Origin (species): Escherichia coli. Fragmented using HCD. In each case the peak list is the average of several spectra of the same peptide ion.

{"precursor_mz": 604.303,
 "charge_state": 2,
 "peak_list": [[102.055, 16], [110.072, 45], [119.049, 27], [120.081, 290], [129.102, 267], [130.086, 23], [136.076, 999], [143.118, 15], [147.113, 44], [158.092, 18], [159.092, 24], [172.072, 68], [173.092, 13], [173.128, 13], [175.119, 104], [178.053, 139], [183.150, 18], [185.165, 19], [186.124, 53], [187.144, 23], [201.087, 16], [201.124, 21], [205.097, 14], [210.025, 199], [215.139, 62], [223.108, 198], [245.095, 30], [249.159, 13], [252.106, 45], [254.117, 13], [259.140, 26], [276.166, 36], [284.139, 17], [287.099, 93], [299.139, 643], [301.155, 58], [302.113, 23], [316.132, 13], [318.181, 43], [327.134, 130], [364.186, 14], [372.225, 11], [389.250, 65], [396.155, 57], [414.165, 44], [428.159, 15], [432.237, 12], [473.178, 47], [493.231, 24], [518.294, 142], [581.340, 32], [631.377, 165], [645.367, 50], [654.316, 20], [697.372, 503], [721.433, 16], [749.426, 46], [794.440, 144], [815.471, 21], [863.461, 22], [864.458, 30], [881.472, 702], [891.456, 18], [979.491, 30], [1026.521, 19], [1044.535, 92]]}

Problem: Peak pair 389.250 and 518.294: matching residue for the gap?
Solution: Here the gap is 129.044, a match for glutamate (E) with its residue mass of 129.043.

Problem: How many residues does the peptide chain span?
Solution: The peptide has 9 residues.

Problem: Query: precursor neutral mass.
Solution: Evaluating 2 × (m/z − 1.00728) gives 1206.591 Da.

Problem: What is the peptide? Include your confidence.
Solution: YYSYIEITR - 99%

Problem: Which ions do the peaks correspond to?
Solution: 102.055 immonium E, 136.076 immonium Y, 158.092 y1-NH3, 175.119 y1, 187.144 internal-IT-CO, 215.139 internal-IT, 259.140 y2-NH3, 276.166 y2, 299.139 a2, 327.134 b2, 364.186 internal-SYI, 372.225 y3-NH3, 389.250 y3, 396.155 b3-H2O, 414.165 b3, 432.237 y7-H2O^2, 493.231 internal-SYIE, 518.294 y4, 631.377 y5, 794.440 y6, 863.461 y7-H2O, 881.472 y7, 1026.521 y8-H2O, 1044.535 y8

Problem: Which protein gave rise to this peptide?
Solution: UPF0229 protein YeaH (yeaH, P76235), residues 371 to 379.

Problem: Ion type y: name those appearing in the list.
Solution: y1, y2, y3, y4, y5, y6, y7 and y8.

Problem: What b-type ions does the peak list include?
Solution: b2 and b3.

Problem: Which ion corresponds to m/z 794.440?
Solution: The ion y6 accounts for m/z 794.440: the last 6 residues (YIEITR), charge 1+.